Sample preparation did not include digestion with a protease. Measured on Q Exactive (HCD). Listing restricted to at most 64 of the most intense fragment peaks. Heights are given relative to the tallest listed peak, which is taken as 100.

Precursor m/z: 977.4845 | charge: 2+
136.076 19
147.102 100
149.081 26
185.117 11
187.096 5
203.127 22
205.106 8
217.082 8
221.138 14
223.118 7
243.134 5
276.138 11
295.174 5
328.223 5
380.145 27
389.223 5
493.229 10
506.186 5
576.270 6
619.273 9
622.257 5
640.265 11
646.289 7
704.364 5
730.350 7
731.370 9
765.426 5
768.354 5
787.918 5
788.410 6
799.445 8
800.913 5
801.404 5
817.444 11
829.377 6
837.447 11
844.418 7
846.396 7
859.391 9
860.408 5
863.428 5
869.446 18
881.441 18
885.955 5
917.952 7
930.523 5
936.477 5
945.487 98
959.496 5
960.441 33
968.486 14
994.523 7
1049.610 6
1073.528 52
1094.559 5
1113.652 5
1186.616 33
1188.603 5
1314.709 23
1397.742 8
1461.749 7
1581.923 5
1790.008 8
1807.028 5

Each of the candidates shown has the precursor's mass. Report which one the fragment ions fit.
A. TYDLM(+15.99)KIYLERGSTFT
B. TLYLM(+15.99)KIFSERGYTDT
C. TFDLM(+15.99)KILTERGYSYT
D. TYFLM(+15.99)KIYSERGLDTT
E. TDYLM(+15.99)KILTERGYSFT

Candidate E.

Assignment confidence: secure
Ions assigned: 730.350 [y6] | 859.391 [y7] | 960.441 [y8] | 1073.528 [y9] | 1186.616 [y10] | 1314.709 [y11] | 1461.749 [y12] | 731.370 [y12^2] | 787.918 [y13^2] | 869.446 [y14^2] | 217.082 [b2] | 380.145 [b3] | 493.229 [b4] | 640.265 [b5] | 768.354 [b6] | 881.441 [b7] | 994.523 [b8] | 800.913 [b13^2] | 844.418 [b14^2] | 917.952 [b15^2] | 1397.742 [y12-CH4SO] | 837.447 [y14-CH4SO^2] | 576.270 [b5-CH4SO] | 622.257 [b5-H2O] | 704.364 [b6-CH4SO] | 817.444 [b7-CH4SO] | 863.428 [b7-H2O] | 930.523 [b8-CH4SO] | 945.487 [precursor-CH4SO^2] | 968.486 [precursor-H2O^2] | 276.138 [internal M(+15.99)K] | 328.223 [internal ILT] | 389.223 [internal LM(+15.99)K] | 136.076 [immonium Y]